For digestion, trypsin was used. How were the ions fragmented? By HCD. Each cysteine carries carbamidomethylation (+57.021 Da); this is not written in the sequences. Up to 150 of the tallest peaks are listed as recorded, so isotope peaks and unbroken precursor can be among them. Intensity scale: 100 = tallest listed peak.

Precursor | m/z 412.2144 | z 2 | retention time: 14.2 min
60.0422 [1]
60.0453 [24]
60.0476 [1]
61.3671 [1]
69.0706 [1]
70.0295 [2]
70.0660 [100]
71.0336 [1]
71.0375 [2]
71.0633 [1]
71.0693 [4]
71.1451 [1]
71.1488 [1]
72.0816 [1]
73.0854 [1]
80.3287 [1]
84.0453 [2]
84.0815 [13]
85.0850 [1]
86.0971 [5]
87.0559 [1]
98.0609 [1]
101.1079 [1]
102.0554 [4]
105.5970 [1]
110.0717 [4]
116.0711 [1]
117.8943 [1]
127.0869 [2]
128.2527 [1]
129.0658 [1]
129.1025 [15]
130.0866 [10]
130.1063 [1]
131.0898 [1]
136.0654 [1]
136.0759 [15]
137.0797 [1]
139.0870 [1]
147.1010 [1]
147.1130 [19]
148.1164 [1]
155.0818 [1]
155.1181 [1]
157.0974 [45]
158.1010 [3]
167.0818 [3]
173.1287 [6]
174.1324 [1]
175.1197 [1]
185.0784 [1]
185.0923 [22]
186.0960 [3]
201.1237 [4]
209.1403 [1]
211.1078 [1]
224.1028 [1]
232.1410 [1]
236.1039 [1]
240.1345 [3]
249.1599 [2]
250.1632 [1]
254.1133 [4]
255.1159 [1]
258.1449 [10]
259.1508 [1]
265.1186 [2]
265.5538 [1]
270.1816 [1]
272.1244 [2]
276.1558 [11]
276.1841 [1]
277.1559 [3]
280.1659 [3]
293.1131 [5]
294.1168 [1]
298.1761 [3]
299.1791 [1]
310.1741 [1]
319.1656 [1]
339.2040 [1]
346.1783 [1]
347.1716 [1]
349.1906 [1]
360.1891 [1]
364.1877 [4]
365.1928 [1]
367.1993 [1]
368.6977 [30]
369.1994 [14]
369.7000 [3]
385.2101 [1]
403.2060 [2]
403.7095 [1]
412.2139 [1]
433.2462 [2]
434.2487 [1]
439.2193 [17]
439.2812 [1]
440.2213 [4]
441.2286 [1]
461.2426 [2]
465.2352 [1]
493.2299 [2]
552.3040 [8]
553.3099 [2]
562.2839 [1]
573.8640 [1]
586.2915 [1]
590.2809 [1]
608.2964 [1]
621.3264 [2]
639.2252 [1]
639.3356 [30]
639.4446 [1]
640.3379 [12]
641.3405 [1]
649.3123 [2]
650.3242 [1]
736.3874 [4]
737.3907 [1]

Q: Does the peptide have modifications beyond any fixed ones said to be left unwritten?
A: Negative.

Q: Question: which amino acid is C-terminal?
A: K (lysine).

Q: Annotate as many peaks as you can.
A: {"147.1130": "y1", "276.1558": "y2", "439.2193": "y3", "552.3040": "y4", "639.3356": "y5", "736.3874": "y6", "368.6977": "y6++", "185.0923": "b2", "272.1244": "b3", "385.2101": "b4", "129.1025": "y1-H2O", "130.0866": "y1-NH3", "258.1449": "y2-H2O", "621.3264": "y5-H2O", "167.0818": "b2-H2O", "254.1133": "b3-H2O", "367.1993": "b4-H2O", "60.0453": "a1", "157.0974": "a2", "403.2060": "parent-H2O++", "412.2139": "parent++", "173.1287": "internal SL-CO", "201.1237": "internal SL", "249.1599": "internal LY-CO", "265.1186": "internal YE-CO", "277.1559": "internal LY", "280.1659": "internal PSL-H2O", "293.1131": "internal YE", "298.1761": "internal PSL", "346.1783": "internal SLY-H2O", "364.1877": "internal SLY", "461.2426": "internal PSLY", "493.2299": "internal SLYE", "590.2809": "internal PSLYE", "70.0660": "Imm-P", "84.0453": "Imm-E-H2O", "84.0815": "Imm-K-NH3", "86.0971": "Imm-L/I", "101.1079": "Imm-K", "102.0554": "Imm-E", "136.0759": "Imm-Y", "85.0850": "Imm-K-NH3 M+1", "130.1063": "y1-H2O M+1", "131.0898": "y1-NH3 M+1", "137.0797": "Imm-Y M+1", "148.1164": "y1 M+1", "158.1010": "a2 M+1", "174.1324": "internal SL-CO M+1", "186.0960": "b2 M+1", "250.1632": "internal LY-CO M+1", "255.1159": "b3-H2O M+1", "259.1508": "y2-H2O M+1", "294.1168": "internal YE M+1", "299.1791": "internal PSL M+1", "365.1928": "internal SLY M+1", "369.1994": "y6++ M+1", "369.7000": "y6++ M+2", "403.7095": "parent-H2O++ M+1", "440.2213": "y3 M+1", "441.2286": "y3 M+2", "553.3099": "y4 M+1", "640.3379": "y5 M+1", "641.3405": "y5 M+2", "737.3907": "y6 M+1"}

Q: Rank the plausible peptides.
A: SPSLYEK
ID confidence: very strong, 99%
Competing matches: none

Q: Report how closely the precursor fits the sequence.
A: Theoretical m/z = 412.2134, thus error = +2.3 ppm.